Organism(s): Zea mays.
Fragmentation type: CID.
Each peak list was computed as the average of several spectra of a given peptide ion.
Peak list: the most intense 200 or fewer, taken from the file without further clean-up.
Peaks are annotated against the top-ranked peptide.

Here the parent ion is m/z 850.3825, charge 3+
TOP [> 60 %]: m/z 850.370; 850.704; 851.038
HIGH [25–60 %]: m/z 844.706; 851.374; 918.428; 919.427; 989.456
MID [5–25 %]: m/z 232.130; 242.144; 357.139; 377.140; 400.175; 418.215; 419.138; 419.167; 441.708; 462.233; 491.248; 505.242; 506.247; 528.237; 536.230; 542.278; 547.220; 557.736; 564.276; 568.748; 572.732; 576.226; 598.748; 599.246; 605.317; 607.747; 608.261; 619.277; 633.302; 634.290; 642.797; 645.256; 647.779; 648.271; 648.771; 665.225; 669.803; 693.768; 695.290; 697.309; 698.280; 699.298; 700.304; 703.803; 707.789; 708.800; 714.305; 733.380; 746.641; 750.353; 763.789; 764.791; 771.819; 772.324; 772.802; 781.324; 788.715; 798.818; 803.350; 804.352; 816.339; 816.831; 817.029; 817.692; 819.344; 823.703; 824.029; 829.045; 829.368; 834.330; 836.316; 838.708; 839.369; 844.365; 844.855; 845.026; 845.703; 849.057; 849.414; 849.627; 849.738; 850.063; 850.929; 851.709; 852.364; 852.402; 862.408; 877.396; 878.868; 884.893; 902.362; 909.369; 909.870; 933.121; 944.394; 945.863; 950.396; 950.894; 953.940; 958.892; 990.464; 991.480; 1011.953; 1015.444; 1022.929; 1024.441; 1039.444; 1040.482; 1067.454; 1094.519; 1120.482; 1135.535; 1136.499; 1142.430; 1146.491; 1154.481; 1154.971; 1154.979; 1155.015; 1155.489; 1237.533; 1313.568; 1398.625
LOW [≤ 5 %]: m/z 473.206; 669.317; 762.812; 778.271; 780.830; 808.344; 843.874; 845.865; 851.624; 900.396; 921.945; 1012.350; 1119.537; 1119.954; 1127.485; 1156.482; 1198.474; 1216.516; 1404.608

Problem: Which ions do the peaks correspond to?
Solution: 418.215 y3, 505.242 y4, 633.302 y5, 918.428 y8, 989.456 y9, 1136.499 y10, 568.748 y10(2+), 1237.533 y11, 619.277 y11(2+), 1154.481 y21(2+), 242.144 b2, 473.206 b4, 645.256 b6, 1142.430 b10, 780.830 b14(2+), 816.339 b15(2+), 844.855 b16(2+), 909.369 b17(2+), 958.892 b18(2+), 1022.929 b19(2+), 944.394 y17-NH3(2+), 1012.350 b9-NH3, 598.748 b11-NH3(2+), 647.779 b12-H2O(2+), 648.271 b12-NH3(2+), 771.819 b14-H2O(2+), 772.324 b14-NH3(2+), 950.396 b18-NH3(2+), 829.045 precursor-CH4SO(3+), 844.365 precursor-H2O(3+), 844.706 precursor-NH3(3+), 850.370 precursor(3+), 377.140 int. TM(+15.99)AG, 506.247 y4 iso1, 599.246 b11-NH3(2+) iso1, 648.771 b12-NH3(2+) iso1, 781.324 b14(2+) iso1, 816.831 b15(2+) iso1, 829.368 precursor-CH4SO(3+) iso1, 845.026 precursor-NH3(3+) iso1, 850.704 precursor(3+) iso1, 851.038 precursor(3+) iso2, 851.374 precursor(3+) iso3, 909.870 b17(2+) iso1, 919.427 y8 iso1, 990.464 y9 iso1, 991.480 y9 iso2, 1154.971 y21(2+) iso1, 1155.489 y21(2+) iso2

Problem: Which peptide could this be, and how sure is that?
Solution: QIAC(+57.02)GDSHC(+57.02)LAVTM(+15.99)AGEVQSWGR, 0.99

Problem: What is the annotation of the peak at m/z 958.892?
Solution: At m/z 958.892: b18(2+), corresponding to the first 18 residues (QIACGDSHCLAVTMAGEV), charge 2+.

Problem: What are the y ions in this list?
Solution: y3, y4, y5, y8, y9, y10, y11 and y21.